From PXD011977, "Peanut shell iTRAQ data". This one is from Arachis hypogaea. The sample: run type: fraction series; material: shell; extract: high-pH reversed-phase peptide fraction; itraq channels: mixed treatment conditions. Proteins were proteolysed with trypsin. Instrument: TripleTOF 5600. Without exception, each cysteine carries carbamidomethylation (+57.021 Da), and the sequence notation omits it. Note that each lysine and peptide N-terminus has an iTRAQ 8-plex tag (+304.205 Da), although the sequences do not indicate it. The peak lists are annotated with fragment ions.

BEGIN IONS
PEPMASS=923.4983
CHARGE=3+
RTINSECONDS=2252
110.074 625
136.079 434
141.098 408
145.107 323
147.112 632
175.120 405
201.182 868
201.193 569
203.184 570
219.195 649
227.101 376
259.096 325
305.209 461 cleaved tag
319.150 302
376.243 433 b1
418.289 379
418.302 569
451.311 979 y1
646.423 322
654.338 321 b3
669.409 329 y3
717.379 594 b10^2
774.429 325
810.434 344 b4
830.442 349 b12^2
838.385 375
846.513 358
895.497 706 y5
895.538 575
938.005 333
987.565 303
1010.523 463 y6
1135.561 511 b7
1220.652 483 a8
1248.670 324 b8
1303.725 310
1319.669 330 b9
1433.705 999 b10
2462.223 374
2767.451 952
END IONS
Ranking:
* AYDRNPNLANLLVDPEFAK - 90%
Chemical formula: C111[13C]14H198N32[15N]2O36; Calculated mass: 2767.5118 Da; Backbone bonds with an ion: 12 of 18; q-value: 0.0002; Neutral mass: 2767.473 Da